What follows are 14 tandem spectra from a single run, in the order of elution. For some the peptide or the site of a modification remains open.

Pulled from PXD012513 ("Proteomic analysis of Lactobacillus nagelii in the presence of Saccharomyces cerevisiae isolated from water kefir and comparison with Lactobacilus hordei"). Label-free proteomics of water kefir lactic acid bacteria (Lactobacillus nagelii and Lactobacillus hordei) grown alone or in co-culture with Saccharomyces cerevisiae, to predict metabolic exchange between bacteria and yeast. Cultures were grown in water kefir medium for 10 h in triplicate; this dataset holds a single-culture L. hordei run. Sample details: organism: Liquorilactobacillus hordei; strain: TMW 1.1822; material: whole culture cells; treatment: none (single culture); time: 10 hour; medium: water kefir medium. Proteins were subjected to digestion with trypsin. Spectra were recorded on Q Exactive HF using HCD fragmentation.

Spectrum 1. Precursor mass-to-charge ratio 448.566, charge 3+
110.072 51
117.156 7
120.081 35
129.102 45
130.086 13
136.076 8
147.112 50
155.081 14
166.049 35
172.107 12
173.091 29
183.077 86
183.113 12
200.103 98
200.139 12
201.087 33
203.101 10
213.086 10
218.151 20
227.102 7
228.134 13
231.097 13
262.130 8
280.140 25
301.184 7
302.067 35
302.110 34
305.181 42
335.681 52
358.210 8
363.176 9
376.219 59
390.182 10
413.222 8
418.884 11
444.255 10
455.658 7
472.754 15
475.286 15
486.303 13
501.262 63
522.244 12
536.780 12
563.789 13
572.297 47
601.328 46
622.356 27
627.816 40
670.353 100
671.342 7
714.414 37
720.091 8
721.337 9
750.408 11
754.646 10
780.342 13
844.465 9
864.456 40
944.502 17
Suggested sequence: AQAAHNQFVASAK picked at isotope +1
Match probability: 99%
Monoisotopic mass: 1341.6789 Da; Intensity explained: 55%; Order not fixed by the main ion series: A1-Q2
What each peak is: H immonium (110.07); F immonium (120.08); y1-18 (129.10); y1-17 (130.09); y1 (147.11); a2 (172.11); b2-17 (183.08); b2 (200.10); y2-18 (200.14); y2 (218.15); AAH internal (280.14); y3 (305.18); y4-18 (358.21); y4 (376.22); y5 (475.29); y9^2+ (501.26); y10^2+ (536.78); y11-17^2+ (563.79); y11^2+ (572.30); y6 (622.36); y12-17^2+ (627.82); b7 (721.34); y7 (750.41); y8 (864.46)

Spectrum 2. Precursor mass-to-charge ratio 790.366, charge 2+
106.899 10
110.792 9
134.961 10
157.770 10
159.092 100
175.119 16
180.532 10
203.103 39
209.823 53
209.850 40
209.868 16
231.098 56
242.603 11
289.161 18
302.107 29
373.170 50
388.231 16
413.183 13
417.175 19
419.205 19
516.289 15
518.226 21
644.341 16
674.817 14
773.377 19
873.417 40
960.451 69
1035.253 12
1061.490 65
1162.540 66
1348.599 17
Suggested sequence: TEWTTSNDQQVNR picked at isotope +1
Match probability: 99%
Monoisotopic mass: 1577.7070 Da; Intensity explained: 63%; Order not fixed by the main ion series: T1-E2, N7-D8
What each peak is: W immonium (159.09); y1 (175.12); a2 (203.10); b2 (231.10); y2 (289.16); y3 (388.23); b3 (417.18); y4 (516.29); b4 (518.23); y5 (644.34); y11^2+ (674.82); y7 (873.42); y8 (960.45); y9 (1061.49); y10 (1162.54)

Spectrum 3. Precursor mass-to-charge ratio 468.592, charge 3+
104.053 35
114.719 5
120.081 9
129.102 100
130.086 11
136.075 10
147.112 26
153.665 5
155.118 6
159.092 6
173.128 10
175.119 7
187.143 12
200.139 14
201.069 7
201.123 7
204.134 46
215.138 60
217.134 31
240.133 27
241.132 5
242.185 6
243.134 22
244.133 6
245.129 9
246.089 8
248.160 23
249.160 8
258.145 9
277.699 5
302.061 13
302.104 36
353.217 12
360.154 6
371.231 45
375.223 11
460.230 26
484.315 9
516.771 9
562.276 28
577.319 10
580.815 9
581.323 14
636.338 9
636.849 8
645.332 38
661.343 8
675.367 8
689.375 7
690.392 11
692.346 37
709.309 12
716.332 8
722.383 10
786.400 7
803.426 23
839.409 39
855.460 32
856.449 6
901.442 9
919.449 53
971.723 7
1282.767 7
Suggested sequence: IEKLPM[Oxidation]IDKDGK picked at isotope +1
Match probability: 99%
Monoisotopic mass: 1401.7538 Da; Intensity explained: 57%; Order not fixed by the main ion series: P5-M6, D8-D10
What each peak is: M immonium (104.05); y1-18 (129.10); y1-17 (130.09); y1 (147.11); y2 (204.13); a2 (215.14); EK-18 internal (240.13); KL internal (242.19); b2 (243.13); EK internal (258.15); b3-18 (353.22); b3 (371.23); y8^2+ (460.23); b4 (484.32); y9^2+ (516.77); y5 (562.28); y10^2+ (580.82); y11-18^2+ (636.34); y11^2+ (645.33); y6 (675.37); y8-64 (855.46); y8-18 (901.44); y8 (919.45)

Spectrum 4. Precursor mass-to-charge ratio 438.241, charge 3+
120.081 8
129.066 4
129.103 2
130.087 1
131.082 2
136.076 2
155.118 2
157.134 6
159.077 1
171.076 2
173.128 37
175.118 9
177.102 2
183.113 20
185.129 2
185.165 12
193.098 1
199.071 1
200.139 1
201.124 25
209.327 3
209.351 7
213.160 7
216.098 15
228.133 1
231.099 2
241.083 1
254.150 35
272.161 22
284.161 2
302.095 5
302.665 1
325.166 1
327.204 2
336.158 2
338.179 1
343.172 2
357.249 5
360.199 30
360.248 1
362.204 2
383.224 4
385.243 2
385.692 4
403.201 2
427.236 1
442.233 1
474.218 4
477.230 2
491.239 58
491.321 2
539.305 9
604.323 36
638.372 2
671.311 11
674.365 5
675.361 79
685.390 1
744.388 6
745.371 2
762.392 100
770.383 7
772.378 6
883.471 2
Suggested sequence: TNIVIVGHDAGSK picked at isotope +2
Match probability: 80%
Competing matches: anything else 20%
What each peak is: y1-18 (129.10); y1-17 (130.09); b2-17 (199.07); b2 (216.10); y7^2+ (336.16); y4 (362.20); y8^2+ (385.69); y9^2+ (442.23); y5 (477.23); y11-18^2+ (539.31); y7 (671.31); y8 (770.38); y9 (883.47)

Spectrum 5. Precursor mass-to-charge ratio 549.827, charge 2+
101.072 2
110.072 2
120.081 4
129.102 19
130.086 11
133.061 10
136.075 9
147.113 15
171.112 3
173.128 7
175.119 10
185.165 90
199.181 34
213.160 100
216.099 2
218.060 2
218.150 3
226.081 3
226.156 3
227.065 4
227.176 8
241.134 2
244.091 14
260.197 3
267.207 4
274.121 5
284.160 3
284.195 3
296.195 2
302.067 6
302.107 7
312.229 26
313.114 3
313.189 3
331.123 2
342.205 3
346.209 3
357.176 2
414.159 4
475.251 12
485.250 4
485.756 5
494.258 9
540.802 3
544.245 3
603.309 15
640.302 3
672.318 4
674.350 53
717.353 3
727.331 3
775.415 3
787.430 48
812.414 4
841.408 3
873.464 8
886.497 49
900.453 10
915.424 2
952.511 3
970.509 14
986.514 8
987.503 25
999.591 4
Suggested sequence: VLVIAQEQAK
Match probability: 99%
Monoisotopic mass: 1097.6445 Da; Intensity explained: 62%; Cleavage: one end was not made by the enzyme; Order not fixed by the main ion series: none
What each peak is: Q immonium (101.07); y1-18 (129.10); y1-17 (130.09); y1 (147.11); a2 (185.17); b2 (213.16); y2 (218.15); VIA internal (284.20); b3 (312.23); IAQ internal (313.19); y3 (346.21); y4 (475.25); y5 (603.31); y6 (674.35); y7 (787.43); y8 (886.50); y9 (999.59)

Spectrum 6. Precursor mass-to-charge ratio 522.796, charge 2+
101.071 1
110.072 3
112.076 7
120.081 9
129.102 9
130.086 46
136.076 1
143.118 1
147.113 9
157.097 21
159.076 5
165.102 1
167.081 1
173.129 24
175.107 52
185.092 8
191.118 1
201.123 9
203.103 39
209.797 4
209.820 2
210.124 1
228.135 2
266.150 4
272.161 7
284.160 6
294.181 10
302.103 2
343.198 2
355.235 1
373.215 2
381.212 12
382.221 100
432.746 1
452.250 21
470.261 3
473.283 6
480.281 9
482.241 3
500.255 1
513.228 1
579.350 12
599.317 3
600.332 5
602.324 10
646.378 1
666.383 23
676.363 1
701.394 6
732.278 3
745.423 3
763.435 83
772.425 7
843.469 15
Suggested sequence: SIAAVEGQLR picked at isotope +1
Match probability: 70%
Competing matches: anything else 30%
What each peak is: Q immonium (101.07); a2 (173.13); b2 (201.12); b3 (272.16); b4 (343.20); y4 (473.28); y5 (602.32); y6 (701.39); y7 (772.43); y8 (843.47)

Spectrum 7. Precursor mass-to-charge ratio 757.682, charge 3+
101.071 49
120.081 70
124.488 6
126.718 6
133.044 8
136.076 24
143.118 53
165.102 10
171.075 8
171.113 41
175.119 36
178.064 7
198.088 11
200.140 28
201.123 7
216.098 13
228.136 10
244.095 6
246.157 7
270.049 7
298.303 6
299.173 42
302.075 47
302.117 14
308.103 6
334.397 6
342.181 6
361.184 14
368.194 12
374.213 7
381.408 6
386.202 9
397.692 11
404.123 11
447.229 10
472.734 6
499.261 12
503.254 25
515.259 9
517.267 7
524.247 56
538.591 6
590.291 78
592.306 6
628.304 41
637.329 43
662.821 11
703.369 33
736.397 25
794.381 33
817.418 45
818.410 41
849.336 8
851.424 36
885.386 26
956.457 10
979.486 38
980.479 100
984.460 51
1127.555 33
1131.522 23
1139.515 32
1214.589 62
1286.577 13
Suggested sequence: RINDEPC[Carbamidomethyl]VFC[Carbamidomethyl]QDVIYGER picked at isotope +1
Match probability: 99%
Monoisotopic mass: 2269.0256 Da; Intensity explained: 41%; Order not fixed by the main ion series: R1-D4, P6-C7, G16-E17
What each peak is: Q immonium (101.07); F immonium (120.08); C(cam) immonium (133.04); Y immonium (136.08); y1 (175.12); y3 (361.18); C[Carbamidomethyl]QD internal (404.12); b4 (499.26); y4 (524.25); b5 (628.30); y5 (637.33); y6 (736.40); y7 (851.42); b7 (885.39); a8 (956.46); y8 (979.49); b8 (984.46); b9 (1131.52); y9 (1139.52); y10 (1286.58)

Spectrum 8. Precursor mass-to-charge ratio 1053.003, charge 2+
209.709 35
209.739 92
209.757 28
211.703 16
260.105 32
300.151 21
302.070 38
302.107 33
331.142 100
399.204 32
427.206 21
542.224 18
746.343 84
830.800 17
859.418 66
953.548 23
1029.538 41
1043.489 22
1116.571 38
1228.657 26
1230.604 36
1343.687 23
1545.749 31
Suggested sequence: QMAIDSDLNSGLINEEQAR picked at isotope +1
Match probability: 99%
Monoisotopic mass: 2102.9902 Da; Intensity explained: 59%; Order not fixed by the main ion series: Q1-M2, I4-D5, S6-D7, G11-L12, N14-R19
What each peak is: b2 (260.11); b3 (331.14); b4-17 (427.21); b5-17 (542.22); y6 (746.34); y7 (859.42); y9 (1029.54); p-18^2+ (1043.49); y10 (1116.57); y11 (1230.60); y12 (1343.69); y14 (1545.75)

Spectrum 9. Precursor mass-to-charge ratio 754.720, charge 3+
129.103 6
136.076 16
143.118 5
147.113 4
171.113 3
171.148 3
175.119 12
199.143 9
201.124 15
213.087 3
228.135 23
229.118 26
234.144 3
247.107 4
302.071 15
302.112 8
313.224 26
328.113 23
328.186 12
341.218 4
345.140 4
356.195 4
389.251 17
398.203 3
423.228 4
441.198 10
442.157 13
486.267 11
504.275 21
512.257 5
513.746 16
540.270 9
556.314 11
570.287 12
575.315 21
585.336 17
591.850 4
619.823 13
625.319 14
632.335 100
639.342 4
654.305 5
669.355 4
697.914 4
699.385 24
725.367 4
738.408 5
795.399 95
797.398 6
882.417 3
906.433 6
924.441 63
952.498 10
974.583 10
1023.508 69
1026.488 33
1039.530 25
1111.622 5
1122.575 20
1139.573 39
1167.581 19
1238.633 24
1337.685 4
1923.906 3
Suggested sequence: SKGNVVNPDDIVVEYGADTLR picked at isotope +1
Match probability: 99%
Monoisotopic mass: 2260.1335 Da; Intensity explained: 76%; Order not fixed by the main ion series: S1-V5, P8-D10, T19-L20
What each peak is: Y immonium (136.08); VV-28 internal (171.15); y1 (175.12); VV internal (199.14); DI-28 internal (201.12); PD internal (213.09); DI internal (229.12); PDD internal (328.11); DIV internal (328.19); GADT internal (345.14); y3 (389.25); y7^2+ (398.20); PDDI internal (441.20); NPDD internal (442.16); b5 (486.27); y4 (504.28); y9^2+ (512.26); b10^2+ (513.75); PDDIV internal (540.27); b11^2+ (570.29); y5 (575.32); b6 (585.34); b12^2+ (619.82); y6 (632.34); b13^2+ (669.36); b7 (699.39); b14-17^2+ (725.37); y7 (795.40); y8-18 (906.43); y8 (924.44); y9 (1023.51); b10 (1026.49); y10 (1122.58); b11 (1139.57); b12 (1238.63)

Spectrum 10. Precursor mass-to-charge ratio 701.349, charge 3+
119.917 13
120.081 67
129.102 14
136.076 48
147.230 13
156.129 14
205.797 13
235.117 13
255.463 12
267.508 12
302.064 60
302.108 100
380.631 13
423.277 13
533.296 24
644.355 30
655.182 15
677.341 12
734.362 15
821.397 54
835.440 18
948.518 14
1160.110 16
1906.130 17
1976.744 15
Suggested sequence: KSDIPFFINAM[Oxidation]SGGSPSTTK picked at isotope +1
Match probability: 90%
Monoisotopic mass: 2100.0198 Da; Intensity explained: 34%; Order not fixed by the main ion series: K1-F7, N9-M11, G14-S15, P16-K20
What each peak is: F immonium (120.08); y1-18 (129.10); y5 (533.30); y7 (677.34); y8 (734.36); y9 (821.40); b7 (835.44); b8 (948.52)

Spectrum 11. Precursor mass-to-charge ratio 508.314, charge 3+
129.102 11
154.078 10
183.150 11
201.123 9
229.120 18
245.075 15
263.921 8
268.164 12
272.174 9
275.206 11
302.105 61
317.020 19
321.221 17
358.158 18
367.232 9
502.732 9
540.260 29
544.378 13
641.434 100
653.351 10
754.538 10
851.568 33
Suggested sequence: LDEISLPIPGLVKK picked at isotope +1
Match probability: 90%
Monoisotopic mass: 1520.9178 Da; Intensity explained: 69%; Order not fixed by the main ion series: L1-D2, I4-L6, P7-I8, G10-V12
What each peak is: y1-18 (129.10); a2 (201.12); b2 (229.12); DE internal (245.08); IPG internal (268.16); y2 (275.21); y6^2+ (321.22); b3 (358.16); PGLV internal (367.23); b5-18 (540.26); y5 (544.38); y6 (641.43); b6-18 (653.35); y8 (851.57)

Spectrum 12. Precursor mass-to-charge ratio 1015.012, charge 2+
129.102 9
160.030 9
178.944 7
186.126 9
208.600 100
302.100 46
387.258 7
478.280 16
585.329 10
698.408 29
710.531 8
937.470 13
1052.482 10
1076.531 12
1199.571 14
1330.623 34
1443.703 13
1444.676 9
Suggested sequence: LLDDKLMFDGSSIDGFVR picked at isotope +1
Match probability: 90%
Monoisotopic mass: 2027.0034 Da; Intensity explained: 39%; Order not fixed by the main ion series: L1-K5, G10-D14, G15-R18
What each peak is: y4 (478.28); b5 (585.33); b6 (698.41); y9 (937.47); y10 (1052.48); y11 (1199.57); y12 (1330.62); y13 (1443.70)

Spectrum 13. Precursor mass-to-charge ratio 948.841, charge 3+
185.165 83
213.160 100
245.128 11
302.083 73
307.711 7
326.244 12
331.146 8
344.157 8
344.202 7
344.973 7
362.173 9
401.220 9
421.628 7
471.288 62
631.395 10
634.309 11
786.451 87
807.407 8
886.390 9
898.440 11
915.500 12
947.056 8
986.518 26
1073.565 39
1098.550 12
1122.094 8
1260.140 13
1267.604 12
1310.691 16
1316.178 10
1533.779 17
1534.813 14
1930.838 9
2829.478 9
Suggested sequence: IVLSTSC[Carbamidomethyl]SLLHVPYTVSAEPFAPNIK picked at isotope +1
Match probability: 90%
Monoisotopic mass: 2842.4939 Da; Intensity explained: 67%; Order not fixed by the main ion series: I1-V2, S4-S6, C7-V12, P13-V16, P20-A22, P23-K26
What each peak is: a2 (185.17); b2 (213.16); PF internal (245.13); b3 (326.24); PYT-18 internal (344.16); PYT internal (362.17); y4 (471.29); y7 (786.45); y8 (915.50); y9 (986.52); y10 (1073.57); y20^2+ (1122.09); b12 (1310.69); y24^2+ (1316.18); y14 (1533.78)

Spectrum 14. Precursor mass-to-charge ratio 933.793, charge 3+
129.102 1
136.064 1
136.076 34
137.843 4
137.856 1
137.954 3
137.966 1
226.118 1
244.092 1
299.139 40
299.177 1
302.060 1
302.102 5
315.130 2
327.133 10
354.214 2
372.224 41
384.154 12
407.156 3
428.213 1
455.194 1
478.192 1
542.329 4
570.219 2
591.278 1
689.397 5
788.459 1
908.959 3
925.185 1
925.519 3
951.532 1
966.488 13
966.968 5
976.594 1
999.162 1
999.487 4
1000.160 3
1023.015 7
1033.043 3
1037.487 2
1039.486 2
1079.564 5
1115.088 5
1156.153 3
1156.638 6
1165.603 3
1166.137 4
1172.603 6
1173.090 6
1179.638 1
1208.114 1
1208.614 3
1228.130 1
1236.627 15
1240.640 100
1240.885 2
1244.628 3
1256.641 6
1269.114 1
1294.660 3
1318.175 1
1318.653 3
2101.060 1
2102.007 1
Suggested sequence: YYGADALIDSLANHDVEYVFGIPGAK picked at isotope +1
Match probability: 99%
Monoisotopic mass: 2797.3599 Da; Intensity explained: 54%; Order not fixed by the main ion series: S10-H14, V16-E17, G21-I22, P23-K26
What each peak is: y1-18 (129.10); Y immonium (136.08); PGA internal (226.12); GAD internal (244.09); a2 (299.14); GADA internal (315.13); b2 (327.13); y4-18 (354.21); y4 (372.22); b3 (384.15); YGAD internal (407.16); b4 (455.19); y6 (542.33); b5 (570.22); y7 (689.40); y8 (788.46); y17^2+ (908.96); y9 (951.53); y18^2+ (966.49); y19^2+ (1023.02); y20^2+ (1079.56); y21^2+ (1115.09); y22^2+ (1172.60); y11 (1179.64); y23^2+ (1208.11); y23^2+ M+1 (1208.61); y24-17^2+ (1228.13); y24^2+ (1236.63); y12 (1294.66); y25^2+ (1318.18)